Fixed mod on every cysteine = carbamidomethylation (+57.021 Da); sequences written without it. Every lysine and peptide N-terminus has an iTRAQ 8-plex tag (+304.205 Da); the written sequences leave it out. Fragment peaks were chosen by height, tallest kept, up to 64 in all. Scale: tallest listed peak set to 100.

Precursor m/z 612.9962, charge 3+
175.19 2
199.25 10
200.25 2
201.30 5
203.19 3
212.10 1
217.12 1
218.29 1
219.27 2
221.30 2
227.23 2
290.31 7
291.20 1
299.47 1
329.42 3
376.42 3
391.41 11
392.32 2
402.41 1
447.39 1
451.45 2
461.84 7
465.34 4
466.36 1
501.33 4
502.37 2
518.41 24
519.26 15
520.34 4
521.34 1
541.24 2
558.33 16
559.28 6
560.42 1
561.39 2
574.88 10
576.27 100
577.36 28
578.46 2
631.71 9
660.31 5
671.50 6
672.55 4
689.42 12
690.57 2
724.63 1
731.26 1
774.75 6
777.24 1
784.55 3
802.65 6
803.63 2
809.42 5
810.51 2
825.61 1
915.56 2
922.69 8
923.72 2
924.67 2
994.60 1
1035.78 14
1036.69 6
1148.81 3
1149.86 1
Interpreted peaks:
y1 +R	175.19
y2 +D	290.31
y3 +T	391.41
y5 +GQ	576.27
y6 +L	689.42
y7 +L	802.65
b1 +C	465.34
b4 +TDQ	809.42
b5 +L	922.69
b6 +L	1035.78
b6^2	518.41
b7 +L	1148.81
b7^2	574.88
b8^2 +L	631.71
b9^2 +G	660.31
b11^2 +QT	774.75
y4-H2O	501.33
y5-H2O	558.33
y6-H2O	671.50
y7-H2O	784.55
y3 iso1	392.32
b1 iso1	466.36
y4-H2O iso1	502.37
y5 iso1	577.36
y6 iso1	690.57
y7 iso1	803.63
b4 iso1	810.51
b5 iso1	923.72
b6 iso1	1036.69
b7 iso1	1149.86
Proposed sequence: CTDQLLLLGQTDR
Confidence: 99%
Modifications: only the fixed ones | Chemical formula: C70[13C]7H133N22[15N]O26S | Calculated monoisotopic mass: 1835.9718 Da | Matched intensity: 76% | Neutral mass: 1835.967 Da | Stretches of unproven order: T2-Q4

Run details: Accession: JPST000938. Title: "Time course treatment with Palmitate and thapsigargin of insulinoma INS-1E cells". Sample source (organism): Rattus rattus. Conditions of this sample: material: INS-1E insulinoma cells; strain: INS-1E. Proteolysis was carried out with trypsin. Which instrument and fragmentation? LTQ Orbitrap Velos and CID. Low-resolution MS/MS; allow 0.5 m/z on fragment masses.